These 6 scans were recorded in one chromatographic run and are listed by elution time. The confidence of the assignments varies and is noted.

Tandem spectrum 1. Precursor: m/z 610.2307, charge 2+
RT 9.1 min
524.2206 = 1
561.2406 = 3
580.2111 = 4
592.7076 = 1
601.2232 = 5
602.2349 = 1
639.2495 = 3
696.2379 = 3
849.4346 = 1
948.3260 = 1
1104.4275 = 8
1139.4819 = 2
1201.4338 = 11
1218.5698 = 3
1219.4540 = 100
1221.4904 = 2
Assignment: DRHDDY(ph)YR [more likely than not, 75%] or DRHDDYY(ph)R [less likely, 25%]
The site of the modification is ambiguous.
Peak labels for the first candidate:
524.2206  b4
561.2406  prec-98^2+
601.2232  prec-18^2+
639.2495  b5
696.2379  y4
948.3260  y6
1104.4275  y7
1219.4540  prec

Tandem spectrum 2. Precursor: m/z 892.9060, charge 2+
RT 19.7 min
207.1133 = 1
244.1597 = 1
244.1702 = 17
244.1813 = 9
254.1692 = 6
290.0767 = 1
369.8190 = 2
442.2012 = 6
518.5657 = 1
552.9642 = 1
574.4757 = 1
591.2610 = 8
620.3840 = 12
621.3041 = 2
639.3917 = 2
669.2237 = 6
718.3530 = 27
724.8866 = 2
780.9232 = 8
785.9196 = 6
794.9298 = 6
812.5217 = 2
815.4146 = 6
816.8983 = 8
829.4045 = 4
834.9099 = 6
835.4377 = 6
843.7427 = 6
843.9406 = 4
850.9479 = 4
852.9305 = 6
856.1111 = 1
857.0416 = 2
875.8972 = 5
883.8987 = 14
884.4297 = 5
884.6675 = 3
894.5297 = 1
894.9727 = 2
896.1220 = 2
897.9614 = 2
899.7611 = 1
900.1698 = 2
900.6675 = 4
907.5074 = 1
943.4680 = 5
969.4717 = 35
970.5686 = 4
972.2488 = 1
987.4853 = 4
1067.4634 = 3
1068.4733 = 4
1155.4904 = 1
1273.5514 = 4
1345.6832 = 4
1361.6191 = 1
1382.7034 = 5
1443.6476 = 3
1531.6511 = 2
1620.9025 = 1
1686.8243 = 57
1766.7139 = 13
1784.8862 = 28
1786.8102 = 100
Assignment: RPGNSTVTSS(ph)PPVT(ph)PK [about even, 55%] or RPGNSTVT(ph)SSPPVT(ph)PK [less likely, 15%] or RPGNSTVTS(ph)SPPVT(ph)PK [less likely, 10%] or RPGNST(ph)VTSSPPVT(ph)PK [less likely, 5%]
The site of the modification is ambiguous.
Peak labels for the first candidate:
244.1702  y2
620.3840  y6-98
621.3041  y5
718.3530  y6
883.8987  prec-18^2+
969.4717  b10-98
1067.4634  b10
1068.4733  b10 isotope
1155.4904  y10-17
1273.5514  y11
1443.6476  b14-98
1531.6511  y14

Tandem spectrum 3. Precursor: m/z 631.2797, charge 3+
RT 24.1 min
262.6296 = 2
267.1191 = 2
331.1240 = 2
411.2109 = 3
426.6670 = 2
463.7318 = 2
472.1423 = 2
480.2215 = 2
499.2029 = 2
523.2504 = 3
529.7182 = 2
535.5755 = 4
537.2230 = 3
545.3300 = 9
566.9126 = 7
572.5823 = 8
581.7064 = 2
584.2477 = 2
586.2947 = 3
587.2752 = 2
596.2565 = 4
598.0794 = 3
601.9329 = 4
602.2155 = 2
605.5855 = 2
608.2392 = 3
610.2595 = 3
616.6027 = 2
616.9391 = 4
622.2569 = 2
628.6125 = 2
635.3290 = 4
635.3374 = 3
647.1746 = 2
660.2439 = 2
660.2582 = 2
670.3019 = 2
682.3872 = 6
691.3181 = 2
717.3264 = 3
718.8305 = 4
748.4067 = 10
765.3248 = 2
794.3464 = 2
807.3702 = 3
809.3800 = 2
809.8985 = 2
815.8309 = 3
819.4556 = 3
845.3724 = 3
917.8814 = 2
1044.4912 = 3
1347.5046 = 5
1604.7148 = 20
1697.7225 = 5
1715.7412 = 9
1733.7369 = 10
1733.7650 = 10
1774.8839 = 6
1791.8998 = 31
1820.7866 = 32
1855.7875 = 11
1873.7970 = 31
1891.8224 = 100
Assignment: ASENGHY(ph)ELEHLSTPK [highly likely, 90%]
PTMs: phosphorylation on Y7; Theoretical neutral mass: 1890.8149 Da; Cleavages seen: 6 of 15
Peak labels:
331.1240  SEN internal
535.5755  y13^3+
545.3300  y5
682.3872  y6
717.3264  y11^2+
794.3464  y13-17^2+
815.8309  b14-18^2+
1347.5046  b11
1604.7148  y13
1715.7412  y14-18
1733.7650  y14
1820.7866  y15
1891.8224  prec

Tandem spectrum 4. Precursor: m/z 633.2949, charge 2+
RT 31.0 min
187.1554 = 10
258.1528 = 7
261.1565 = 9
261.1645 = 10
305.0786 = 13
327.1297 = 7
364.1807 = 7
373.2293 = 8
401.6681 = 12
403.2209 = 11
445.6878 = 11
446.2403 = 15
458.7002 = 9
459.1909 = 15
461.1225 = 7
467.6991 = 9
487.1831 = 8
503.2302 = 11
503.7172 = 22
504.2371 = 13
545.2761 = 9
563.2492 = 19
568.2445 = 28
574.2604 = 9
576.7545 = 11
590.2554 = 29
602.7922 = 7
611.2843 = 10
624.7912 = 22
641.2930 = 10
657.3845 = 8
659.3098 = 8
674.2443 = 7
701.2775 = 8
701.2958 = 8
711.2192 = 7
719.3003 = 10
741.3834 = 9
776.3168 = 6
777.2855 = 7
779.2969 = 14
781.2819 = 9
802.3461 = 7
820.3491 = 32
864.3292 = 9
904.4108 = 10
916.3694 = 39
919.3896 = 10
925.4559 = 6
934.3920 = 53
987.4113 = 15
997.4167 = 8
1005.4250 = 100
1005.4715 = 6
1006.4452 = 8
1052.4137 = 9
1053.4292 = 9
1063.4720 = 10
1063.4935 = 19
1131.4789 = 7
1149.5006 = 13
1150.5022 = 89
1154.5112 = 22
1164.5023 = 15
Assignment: IFANTESY(ph)LK [almost certain, 99%]
PTMs: phosphorylation on Y8; Theoretical neutral mass: 1264.5741 Da; Cleavages seen: 7 of 9
Peak labels:
261.1565  b2
401.6681  y6-18^2+
446.2403  b4
458.7002  y7-18^2+
459.1909  y7-17^2+
467.6991  y7^2+
503.2302  y3
568.2445  y9-17^2+
576.7545  y9^2+
590.2554  y4
624.7912  prec-17^2+
659.3098  b6-17
701.2958  y5-18
719.3003  y5
802.3461  y6-18
820.3491  y6
916.3694  y7-18
934.3920  y7
987.4113  y8-18
1005.4250  y8

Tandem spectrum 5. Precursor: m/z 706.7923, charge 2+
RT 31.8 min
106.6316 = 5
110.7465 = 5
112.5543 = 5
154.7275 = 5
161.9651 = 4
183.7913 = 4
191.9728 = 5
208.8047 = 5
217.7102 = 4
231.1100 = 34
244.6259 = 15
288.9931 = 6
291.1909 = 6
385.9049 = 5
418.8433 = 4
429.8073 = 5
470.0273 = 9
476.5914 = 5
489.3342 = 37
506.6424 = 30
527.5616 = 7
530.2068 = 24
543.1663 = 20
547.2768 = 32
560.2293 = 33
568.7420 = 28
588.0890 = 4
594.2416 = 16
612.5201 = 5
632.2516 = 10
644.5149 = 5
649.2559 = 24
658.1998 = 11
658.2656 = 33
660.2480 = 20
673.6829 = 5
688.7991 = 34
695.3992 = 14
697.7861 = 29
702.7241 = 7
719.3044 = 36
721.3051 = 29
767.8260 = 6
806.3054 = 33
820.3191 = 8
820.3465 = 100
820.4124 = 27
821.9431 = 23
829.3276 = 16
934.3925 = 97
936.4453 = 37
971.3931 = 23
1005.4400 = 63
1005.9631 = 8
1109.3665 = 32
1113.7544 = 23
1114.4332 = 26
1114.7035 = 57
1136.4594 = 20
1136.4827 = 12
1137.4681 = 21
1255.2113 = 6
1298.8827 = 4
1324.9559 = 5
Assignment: EFMANTESY(ph)LK [highly likely, 95%]
PTMs: phosphorylation on Y9; Theoretical neutral mass: 1411.5731 Da; Cleavages seen: 5 of 10
Peak labels:
560.2293  y9-17^2+
568.7420  y9^2+
697.7861  prec-18^2+
719.3044  y5
806.3054  b7-17
820.3465  y6
934.3925  y7
1005.4400  y8
1136.4594  y9
1137.4681  y9 isotope

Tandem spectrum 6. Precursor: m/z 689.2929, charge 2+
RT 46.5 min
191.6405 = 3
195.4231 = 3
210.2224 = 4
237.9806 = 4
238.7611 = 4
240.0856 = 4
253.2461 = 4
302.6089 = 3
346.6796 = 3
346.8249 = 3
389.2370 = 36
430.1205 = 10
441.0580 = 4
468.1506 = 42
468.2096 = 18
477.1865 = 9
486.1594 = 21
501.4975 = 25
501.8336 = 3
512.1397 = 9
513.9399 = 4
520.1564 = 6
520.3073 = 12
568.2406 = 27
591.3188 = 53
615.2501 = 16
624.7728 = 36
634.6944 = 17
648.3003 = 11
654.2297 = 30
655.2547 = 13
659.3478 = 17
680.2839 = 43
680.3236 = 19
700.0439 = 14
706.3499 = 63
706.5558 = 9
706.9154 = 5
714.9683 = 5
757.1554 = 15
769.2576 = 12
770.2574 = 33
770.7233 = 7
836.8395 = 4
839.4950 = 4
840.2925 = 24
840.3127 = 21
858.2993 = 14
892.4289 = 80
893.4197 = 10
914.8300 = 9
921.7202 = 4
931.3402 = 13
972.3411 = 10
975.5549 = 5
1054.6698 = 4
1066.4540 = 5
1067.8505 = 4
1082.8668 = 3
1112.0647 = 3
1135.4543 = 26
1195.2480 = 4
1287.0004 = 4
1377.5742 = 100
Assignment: ELY(ph)WDAMLEK [almost certain, 99%]
PTMs: phosphorylation on Y3; Theoretical neutral mass: 1376.5724 Da; Cleavages seen: 7 of 9
Peak labels:
389.2370  y3
468.1506  b3-18
486.1594  b3
568.2406  y8^2+
591.3188  y5
624.7728  y9^2+
654.2297  b4-18
680.2839  prec-18^2+
706.3499  y6
769.2576  b5-18
840.2925  b6-18
858.2993  b6
892.4289  y7
1135.4543  y8
1377.5742  prec

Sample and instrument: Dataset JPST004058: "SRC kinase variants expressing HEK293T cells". Species sampled: Homo sapiens. Recorded for this sample: strain: HEK293T; material: cell lysate; extract: TiO2 phosphopeptide enrichment. The protease used was trypsin.